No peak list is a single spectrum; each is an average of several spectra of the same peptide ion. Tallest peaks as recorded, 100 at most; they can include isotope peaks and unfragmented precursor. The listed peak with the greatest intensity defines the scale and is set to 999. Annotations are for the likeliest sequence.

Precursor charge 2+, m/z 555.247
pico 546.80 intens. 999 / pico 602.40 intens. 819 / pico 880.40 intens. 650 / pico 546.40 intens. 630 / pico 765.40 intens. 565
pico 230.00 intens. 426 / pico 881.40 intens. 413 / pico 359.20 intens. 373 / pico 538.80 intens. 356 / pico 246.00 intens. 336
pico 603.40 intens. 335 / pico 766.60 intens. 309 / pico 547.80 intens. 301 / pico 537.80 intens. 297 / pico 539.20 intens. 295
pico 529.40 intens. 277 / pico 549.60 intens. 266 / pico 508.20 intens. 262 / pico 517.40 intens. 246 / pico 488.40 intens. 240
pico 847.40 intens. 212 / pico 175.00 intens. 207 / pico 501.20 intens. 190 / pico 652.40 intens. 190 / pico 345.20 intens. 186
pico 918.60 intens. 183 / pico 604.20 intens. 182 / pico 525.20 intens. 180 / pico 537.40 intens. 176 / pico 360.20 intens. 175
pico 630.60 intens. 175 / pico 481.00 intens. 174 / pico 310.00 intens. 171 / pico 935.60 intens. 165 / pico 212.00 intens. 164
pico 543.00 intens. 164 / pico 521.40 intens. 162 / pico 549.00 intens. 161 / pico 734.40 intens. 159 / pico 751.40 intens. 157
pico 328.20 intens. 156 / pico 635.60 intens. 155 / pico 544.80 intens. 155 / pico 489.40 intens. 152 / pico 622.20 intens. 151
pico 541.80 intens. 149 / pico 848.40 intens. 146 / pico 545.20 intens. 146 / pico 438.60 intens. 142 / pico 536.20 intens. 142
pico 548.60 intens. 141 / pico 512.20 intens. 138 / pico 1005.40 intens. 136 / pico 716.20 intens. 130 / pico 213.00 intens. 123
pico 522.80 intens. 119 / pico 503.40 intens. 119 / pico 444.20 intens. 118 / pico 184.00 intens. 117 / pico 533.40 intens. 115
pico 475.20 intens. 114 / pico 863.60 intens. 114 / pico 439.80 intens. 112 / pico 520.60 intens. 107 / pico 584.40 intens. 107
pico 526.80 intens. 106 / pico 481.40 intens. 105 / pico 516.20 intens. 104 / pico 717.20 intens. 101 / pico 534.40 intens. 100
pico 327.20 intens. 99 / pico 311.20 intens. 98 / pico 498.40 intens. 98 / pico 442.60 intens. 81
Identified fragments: 602.40 y5 | 880.40 y7 | 546.40 precursor-H2O++ | 765.40 y6 | 230.00 b2 | 881.40 y7 M+1 | 359.20 y3 | 246.00 y2 | 603.40 y5 M+1 | 766.60 y6 M+1 | 508.20 b4 | 488.40 y4 | 847.40 b7-NH3 | 175.00 y1 | 345.20 b3 | 212.00 b2-H2O | 751.40 b6 | 328.20 b3-NH3 | 622.20 b5 | 848.40 b7-NH3 M+1 | 327.20 b3-H2O | 498.40 y8++
Ranking:
1. NDDYNEIAR | 99%
Calculated monoisotopic mass: 1108.4785 Da; Explained intensity: 43%; Cleavages seen: 8 of 8; Residues whose order the peaks leave open: none

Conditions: This sample is of Danio rerio origin. Tandem mass spectra were obtained by CID. The fragment scans are low resolution (about ±0.5 m/z).